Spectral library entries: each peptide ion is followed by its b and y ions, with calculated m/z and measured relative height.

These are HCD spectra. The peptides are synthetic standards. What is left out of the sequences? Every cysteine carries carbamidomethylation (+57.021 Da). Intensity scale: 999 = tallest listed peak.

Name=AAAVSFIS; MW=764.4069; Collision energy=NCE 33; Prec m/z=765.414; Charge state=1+
m/z | Abund | label
143.081 | 200 | b_2
214.119 | 999 | b_3
219.134 | 200 | y_2
313.187 | 250 | b_4
400.219 | 170 | b_5
453.234 | 20 | y_4
547.287 | 210 | b_6
660.372 | 40 | b_7
//

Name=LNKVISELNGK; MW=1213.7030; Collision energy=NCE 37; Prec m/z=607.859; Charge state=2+
m/z | Abund | label
147.113 | 999 | y_1
204.134 | 529 | y_2
228.134 | 120 | b_2
318.177 | 669 | y_3
356.229 | 260 | b_3
431.261 | 360 | y_4
455.298 | 440 | b_4
494.295 | 60 | y_9++
551.317 | 60 | y_10++
560.304 | 190 | y_5
568.382 | 60 | b_5
647.336 | 779 | y_6
784.456 | 130 | b_7
859.488 | 869 | y_8
987.583 | 40 | y_9
1101.626 | 130 | y_10
//

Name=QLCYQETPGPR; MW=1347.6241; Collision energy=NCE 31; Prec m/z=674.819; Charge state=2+
m/z | Abund | label
175.119 | 50 | y_1
242.150 | 190 | b_2
272.172 | 40 | y_2
329.193 | 60 | y_3
402.181 | 130 | b_3
426.246 | 689 | y_4
474.233 | 30 | y_8++
527.294 | 460 | y_5
554.248 | 70 | y_9++
656.336 | 519 | y_6
784.395 | 729 | y_7
947.458 | 779 | y_8
1107.489 | 999 | y_9
1220.573 | 70 | y_10
//

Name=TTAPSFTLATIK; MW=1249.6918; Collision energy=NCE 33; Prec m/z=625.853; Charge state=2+
m/z | Abund | label
147.113 | 85 | y_1
203.103 | 231 | b_2
260.197 | 37 | y_2
274.140 | 24 | b_3
361.245 | 85 | y_3
432.282 | 97 | y_4
489.287 | 999 | y_9++
524.805 | 110 | y_10++
545.366 | 85 | y_5
646.413 | 195 | y_6
793.482 | 244 | y_7
880.514 | 426 | y_8
977.567 | 828 | y_9
1048.604 | 268 | y_10
//

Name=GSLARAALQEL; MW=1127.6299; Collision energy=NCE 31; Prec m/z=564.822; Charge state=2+
m/z | Abund | label
132.102 | 443 | y_1
145.061 | 57 | b_2
258.145 | 45 | b_3
261.145 | 159 | y_2
314.182 | 68 | b_7++
329.182 | 34 | b_4
370.724 | 148 | b_8++
389.203 | 79 | y_3
434.754 | 170 | b_9++
485.283 | 193 | b_5
499.275 | 125 | b_10++
502.287 | 23 | y_4
556.320 | 125 | b_6
627.357 | 568 | b_7
740.441 | 965 | b_8
800.462 | 57 | y_7
868.500 | 999 | b_9
871.500 | 102 | y_8
984.584 | 23 | y_9
997.543 | 261 | b_10
//

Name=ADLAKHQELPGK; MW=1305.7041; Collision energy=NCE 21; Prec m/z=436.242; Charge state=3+
m/z | Abund | label
147.113 | 40 | y_1
187.071 | 200 | b_2
204.134 | 20 | y_2
300.155 | 60 | b_3
301.187 | 150 | y_3
318.677 | 30 | b_6++
336.190 | 50 | y_6++
371.193 | 20 | b_4
382.706 | 50 | b_7++
404.719 | 70 | y_7++
414.271 | 60 | y_4
447.227 | 60 | b_8++
468.767 | 150 | y_8++
503.769 | 70 | b_9++
504.285 | 619 | y_9++
543.314 | 50 | y_5
560.827 | 999 | y_10++
580.807 | 110 | b_11++
618.341 | 559 | y_11++
636.346 | 30 | b_6
671.372 | 40 | y_6
808.431 | 60 | y_7
936.526 | 10 | y_8
1006.532 | 10 | b_9
//

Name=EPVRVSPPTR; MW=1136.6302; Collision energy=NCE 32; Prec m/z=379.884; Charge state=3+
m/z | Abund | label
175.119 | 360 | y_1
187.113 | 23 | y_3++
235.640 | 163 | y_4++
276.167 | 70 | y_2
373.219 | 813 | y_3
406.741 | 163 | y_7++
456.275 | 81 | y_8++
470.272 | 999 | y_4
504.801 | 46 | y_9++
557.304 | 105 | y_5
656.373 | 35 | y_6
//

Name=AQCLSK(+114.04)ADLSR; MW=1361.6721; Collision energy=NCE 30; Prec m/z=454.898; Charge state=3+
m/z | Abund | label
175.119 | 90 | y_1
200.103 | 410 | b_2
262.151 | 190 | y_2
360.134 | 210 | b_3
375.235 | 460 | y_3
402.222 | 130 | y_6++
445.738 | 160 | y_7++
473.218 | 60 | b_4
490.262 | 669 | y_4
502.280 | 80 | y_8++
560.250 | 30 | b_5
561.299 | 999 | y_5
582.296 | 160 | y_9++
803.437 | 170 | y_6
890.469 | 490 | y_7
1003.553 | 40 | y_8
//

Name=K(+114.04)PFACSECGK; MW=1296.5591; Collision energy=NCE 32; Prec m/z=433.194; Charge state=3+
m/z | Abund | label
147.113 | 120 | y_1
182.586 | 20 | y_3++
204.134 | 250 | y_2
279.655 | 100 | b_4++
340.198 | 330 | b_2
364.165 | 679 | y_3
370.639 | 70 | y_6++
487.266 | 679 | b_3
493.208 | 280 | y_4
528.218 | 50 | y_9++
558.303 | 589 | b_4
580.240 | 999 | y_5
718.334 | 80 | b_5
740.270 | 330 | y_6
811.307 | 230 | y_7
958.376 | 80 | y_8
1055.428 | 40 | y_9
//

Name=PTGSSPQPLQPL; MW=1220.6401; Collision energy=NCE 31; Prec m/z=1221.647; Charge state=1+
m/z | Abund | label
199.108 | 60 | b_2
229.155 | 140 | y_2
256.129 | 70 | b_3
343.161 | 90 | b_4
430.193 | 70 | b_5
567.350 | 150 | y_5
655.305 | 130 | b_7
865.441 | 629 | b_9
993.500 | 999 | b_10
//

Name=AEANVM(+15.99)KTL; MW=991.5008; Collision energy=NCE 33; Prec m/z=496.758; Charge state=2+
m/z | Abund | label
132.102 | 150 | y_1
201.087 | 999 | b_2
233.150 | 120 | y_2
272.124 | 150 | b_3
304.178 | 20 | y_5++
361.199 | 20 | y_6++
361.245 | 270 | y_3
386.167 | 70 | b_4
396.718 | 30 | y_7++
485.235 | 50 | b_5
508.280 | 370 | y_4
607.348 | 210 | y_5
721.391 | 180 | y_6
792.428 | 340 | y_7
861.413 | 40 | b_8
921.471 | 30 | y_8
//

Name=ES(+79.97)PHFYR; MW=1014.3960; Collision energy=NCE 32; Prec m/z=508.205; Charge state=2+
m/z | Abund | label
175.119 | 200 | y_1
297.048 | 10 | b_2
311.658 | 140 | y_4++
338.182 | 390 | y_2
360.185 | 280 | y_5++
485.251 | 999 | y_3
622.310 | 639 | y_4
719.362 | 110 | y_5
//